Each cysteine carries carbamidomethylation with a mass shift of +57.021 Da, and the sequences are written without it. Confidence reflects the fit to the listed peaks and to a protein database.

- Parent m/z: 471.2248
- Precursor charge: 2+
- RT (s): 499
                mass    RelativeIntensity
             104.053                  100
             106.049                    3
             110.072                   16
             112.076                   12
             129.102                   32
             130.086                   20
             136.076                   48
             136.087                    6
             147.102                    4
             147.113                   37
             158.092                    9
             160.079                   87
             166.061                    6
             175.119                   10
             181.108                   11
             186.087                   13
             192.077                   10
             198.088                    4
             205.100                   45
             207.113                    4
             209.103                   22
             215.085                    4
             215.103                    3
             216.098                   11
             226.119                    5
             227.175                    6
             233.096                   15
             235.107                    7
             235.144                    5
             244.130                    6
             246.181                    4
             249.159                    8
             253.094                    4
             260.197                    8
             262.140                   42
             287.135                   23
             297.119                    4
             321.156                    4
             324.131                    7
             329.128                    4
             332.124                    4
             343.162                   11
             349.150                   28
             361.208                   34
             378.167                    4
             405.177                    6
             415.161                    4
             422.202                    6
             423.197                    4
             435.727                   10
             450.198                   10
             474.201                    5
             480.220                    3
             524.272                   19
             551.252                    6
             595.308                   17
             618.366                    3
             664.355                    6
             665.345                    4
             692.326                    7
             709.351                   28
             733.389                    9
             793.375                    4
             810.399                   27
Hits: {"MTNAYVDK": "99%"}
Elemental formula: C40H64N10O14S | Monoisotopic mass: 940.4324 Da | Share of listed intensity explained: 65% | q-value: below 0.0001 | Protein match: Uncharacterized protein (CHLRE_10g450450v5, A0A2K3DB52) | Position in protein: 406-413 | Organism: Chlamydomonas reinhardtii | Precursor neutral mass: 940.435 Da
Peaks accounted for: 104.053 [imm(M)] | 129.102 [y1-H2O] | 130.086 [y1-NH3] | 136.076 [imm(Y)] | 147.113 [y1] | 158.092 [NA-CO internal] | 186.087 [NA internal] | 198.088 [TN-H2O internal] | 205.100 [a2] | 207.113 [AY-CO internal] | 215.085 [b2-H2O] | 215.103 [VD internal] | 216.098 [TN internal] | 233.096 [b2] | 235.107 [AY internal] | 244.130 [y2-H2O] | 262.140 [y2] | 287.135 [TNA internal] | 329.128 [b3-H2O] | 349.150 [NAY internal] | 361.208 [y3] | 378.167 [YVD internal] | 450.198 [TNAY internal] | 524.272 [y4] | 595.308 [y5] | 692.326 [y6-NH3] | 709.351 [y6] | 793.375 [y7-NH3] | 810.399 [y7]

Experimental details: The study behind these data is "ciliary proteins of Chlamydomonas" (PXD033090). The origin of the sample is Chlamydomonas reinhardtii. Recorded for this sample: strain: 21gr (CC-1690, mt+); genotype: wild type; material: cilia. Enzymatic digestion was performed using trypsin. Data were collected with HCD fragmentation on Q Exactive HF.